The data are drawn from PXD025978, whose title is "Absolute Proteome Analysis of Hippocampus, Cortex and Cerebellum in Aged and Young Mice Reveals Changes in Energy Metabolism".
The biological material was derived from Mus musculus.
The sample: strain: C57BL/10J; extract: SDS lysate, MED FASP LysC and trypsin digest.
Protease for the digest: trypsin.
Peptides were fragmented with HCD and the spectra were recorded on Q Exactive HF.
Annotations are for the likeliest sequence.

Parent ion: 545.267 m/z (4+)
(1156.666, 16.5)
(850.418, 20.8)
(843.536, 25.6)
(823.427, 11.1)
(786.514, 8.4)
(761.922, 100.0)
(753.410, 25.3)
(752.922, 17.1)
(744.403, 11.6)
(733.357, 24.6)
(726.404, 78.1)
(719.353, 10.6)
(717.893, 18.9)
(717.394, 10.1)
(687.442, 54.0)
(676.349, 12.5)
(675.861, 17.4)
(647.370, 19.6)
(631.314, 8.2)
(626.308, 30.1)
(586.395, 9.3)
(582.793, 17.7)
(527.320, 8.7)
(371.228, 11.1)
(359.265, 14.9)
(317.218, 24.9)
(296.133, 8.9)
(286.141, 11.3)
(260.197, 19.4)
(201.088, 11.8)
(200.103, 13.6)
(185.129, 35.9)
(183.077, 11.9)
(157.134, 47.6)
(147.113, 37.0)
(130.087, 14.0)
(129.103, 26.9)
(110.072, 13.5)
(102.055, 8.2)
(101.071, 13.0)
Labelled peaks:
mz,ion
147.113,y(1)
823.427,y(8)
582.793,y(11)++
626.308,y(12)++
733.357,y(14)++
200.103,b(2)
129.103,y(1)-H2O
130.087,y(1)-NH3
183.077,b(2)-NH3
101.071,imm. Q
102.055,imm. E
110.072,imm. H
Interpretation: AQEAEALDVSFGHSSSSARTK
P(correct): 0.90
Close rivals: none
Calculated mass: 2177.0349 Da; Share of listed intensity explained: 25%; Bond coverage: 6 of 20; Source protein: Protein piccolo (Pclo, Q9QYX7); Residues whose order the peaks leave open: A1-Q2, E3-L7, D8-V9, F11-H13, S14-T20